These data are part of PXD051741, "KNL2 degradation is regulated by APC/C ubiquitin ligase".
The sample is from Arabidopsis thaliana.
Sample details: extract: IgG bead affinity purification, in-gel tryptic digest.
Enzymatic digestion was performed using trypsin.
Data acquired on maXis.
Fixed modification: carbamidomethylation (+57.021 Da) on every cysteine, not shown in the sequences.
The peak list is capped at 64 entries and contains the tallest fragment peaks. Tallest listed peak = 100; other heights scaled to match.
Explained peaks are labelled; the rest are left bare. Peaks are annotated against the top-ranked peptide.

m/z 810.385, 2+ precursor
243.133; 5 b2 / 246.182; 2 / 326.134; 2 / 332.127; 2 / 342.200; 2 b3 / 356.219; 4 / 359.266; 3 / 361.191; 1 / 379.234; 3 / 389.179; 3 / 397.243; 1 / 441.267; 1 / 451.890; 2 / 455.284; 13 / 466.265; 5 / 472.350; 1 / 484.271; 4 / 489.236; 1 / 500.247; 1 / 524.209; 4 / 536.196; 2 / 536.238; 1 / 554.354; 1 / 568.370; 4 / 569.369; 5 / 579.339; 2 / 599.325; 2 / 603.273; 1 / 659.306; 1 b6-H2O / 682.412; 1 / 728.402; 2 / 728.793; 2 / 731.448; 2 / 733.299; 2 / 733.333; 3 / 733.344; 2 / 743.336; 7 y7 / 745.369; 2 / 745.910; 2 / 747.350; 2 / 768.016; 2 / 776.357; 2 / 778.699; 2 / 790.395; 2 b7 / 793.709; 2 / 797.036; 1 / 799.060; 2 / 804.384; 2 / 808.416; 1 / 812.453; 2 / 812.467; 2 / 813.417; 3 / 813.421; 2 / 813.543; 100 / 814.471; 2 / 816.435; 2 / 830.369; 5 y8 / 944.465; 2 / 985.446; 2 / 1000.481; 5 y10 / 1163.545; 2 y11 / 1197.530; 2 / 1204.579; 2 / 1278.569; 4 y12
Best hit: LEVDYGLSGPNEGNR
Reliability: probable, 90%
Mods: none | Molecular formula: C68H106N20O26 | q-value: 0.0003 | Neutral mass: 1618.755 Da